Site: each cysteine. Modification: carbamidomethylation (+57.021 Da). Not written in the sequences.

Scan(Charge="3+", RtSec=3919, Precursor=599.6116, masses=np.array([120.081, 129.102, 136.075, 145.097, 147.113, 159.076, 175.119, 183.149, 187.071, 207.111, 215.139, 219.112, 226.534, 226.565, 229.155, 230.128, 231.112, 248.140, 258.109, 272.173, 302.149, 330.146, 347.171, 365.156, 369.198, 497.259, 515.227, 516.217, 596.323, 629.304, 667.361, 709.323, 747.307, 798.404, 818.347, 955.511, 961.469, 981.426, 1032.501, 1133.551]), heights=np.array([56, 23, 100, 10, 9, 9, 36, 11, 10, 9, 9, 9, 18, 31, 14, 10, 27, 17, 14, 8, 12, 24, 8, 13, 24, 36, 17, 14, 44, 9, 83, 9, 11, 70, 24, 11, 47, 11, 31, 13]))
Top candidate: QFAADMTAYMAVQGHR
Confidence in the match: confident
Explained intensity: 73% | Bond coverage: 10 of 15 | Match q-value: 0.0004 | Species: Fervidobacterium changbaicum | Observed mass: 1795.813 Da | Residues whose order the peaks leave open: Q1-A3, A4-M6, G14-H15
Assigned peaks:
m/z 136.075: imm Y
m/z 667.361: y6
m/z 798.404: y7
m/z 120.081: imm F
m/z 961.469: y8
m/z 596.323: y5
m/z 175.119: y1
m/z 497.259: y4
m/z 1032.501: y9
m/z 818.347: b8-H2O
m/z 330.146: b3-NH3
m/z 369.198: y3
m/z 515.227: b5-H2O
m/z 248.140: a2
m/z 258.109: int. AAD
m/z 1133.551: y10
m/z 747.307: b7-H2O
m/z 187.071: int. AD
m/z 159.076: int. AD-CO
m/z 219.112: int. FA
m/z 347.171: b3

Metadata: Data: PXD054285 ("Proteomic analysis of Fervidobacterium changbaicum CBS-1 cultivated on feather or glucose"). The biological source of the sample is Fervidobacterium changbaicum. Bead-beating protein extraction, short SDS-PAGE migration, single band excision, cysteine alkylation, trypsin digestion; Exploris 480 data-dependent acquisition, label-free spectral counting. Sample conditions: strain: CBS-1; genome: CP026721. Enzymatic digestion was performed using trypsin. The experiment used Orbitrap Exploris 480 as its mass spectrometer.